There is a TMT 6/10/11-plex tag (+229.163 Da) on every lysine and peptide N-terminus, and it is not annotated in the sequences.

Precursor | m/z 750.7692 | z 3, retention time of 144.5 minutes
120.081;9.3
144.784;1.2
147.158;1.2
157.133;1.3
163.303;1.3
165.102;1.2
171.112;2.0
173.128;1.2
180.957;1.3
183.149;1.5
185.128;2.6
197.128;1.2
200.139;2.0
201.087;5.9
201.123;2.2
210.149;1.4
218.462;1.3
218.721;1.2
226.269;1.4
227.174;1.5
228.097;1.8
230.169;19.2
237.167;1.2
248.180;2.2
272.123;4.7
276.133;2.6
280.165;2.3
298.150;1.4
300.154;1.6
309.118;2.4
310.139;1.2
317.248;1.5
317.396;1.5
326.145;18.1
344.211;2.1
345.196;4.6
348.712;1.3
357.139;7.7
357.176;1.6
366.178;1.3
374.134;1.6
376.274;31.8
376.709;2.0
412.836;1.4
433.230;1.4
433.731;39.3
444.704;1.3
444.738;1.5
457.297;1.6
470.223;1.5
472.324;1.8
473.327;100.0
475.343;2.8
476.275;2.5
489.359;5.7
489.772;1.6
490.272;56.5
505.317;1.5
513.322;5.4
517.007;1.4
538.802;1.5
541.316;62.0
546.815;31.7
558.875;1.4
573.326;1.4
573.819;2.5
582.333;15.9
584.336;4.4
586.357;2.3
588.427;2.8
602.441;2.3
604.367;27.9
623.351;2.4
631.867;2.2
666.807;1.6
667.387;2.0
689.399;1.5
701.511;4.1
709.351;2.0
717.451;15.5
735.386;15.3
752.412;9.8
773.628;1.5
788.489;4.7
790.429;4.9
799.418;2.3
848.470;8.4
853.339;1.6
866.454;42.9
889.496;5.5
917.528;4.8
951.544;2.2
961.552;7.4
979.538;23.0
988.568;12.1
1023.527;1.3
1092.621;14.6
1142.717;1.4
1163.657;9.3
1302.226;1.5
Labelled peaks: y1 at 376.274, y2 at 473.327, y2++ at 237.167, y3 at 604.367, y4 at 717.451, y5 at 788.489, y6 at 917.528, y7 at 988.568, b1 at 345.196, b3 at 541.316, b5 at 752.412, b6 at 866.454, b7 at 979.538, b8 at 1092.621, b9 at 1163.657, y3-H2O at 586.357, b5-NH3 at 735.386, a3 at 513.322, a7 at 951.544, internal-LA-CO at 157.133, internal-AV at 171.112, internal-LA at 185.128, internal-PV at 197.128, internal-AE at 201.087, internal-LL at 227.174, internal-AEA at 272.123, internal-VAE at 300.154, internal-PNN at 326.145, internal-PNNLLA at 623.351, intact tag at 230.169
Likeliest peptide: DPVPNNLLAVAEAIMPK 0.99
Chemical formula: C96[13C]8H174N22[15N]2O28S
Calculated mass: 2249.2859 Da
Mass error: -0.1 ppm
Matched intensity: 60%
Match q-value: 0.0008
Source protein: E3 ubiquitin-protein ligase Ubr3 (Ubr3, Q9W3M3)

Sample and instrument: Sample: Drosophila melanogaster. Experimental condition: run type: fraction series; strain: w1118; material: thorax (skeletal muscle), male; mixed conditions: age 1 week and 8 weeks; fraction: 3. The proteins underwent trypsin digestion. Fragmentation: HCD; instrument: Orbitrap Fusion.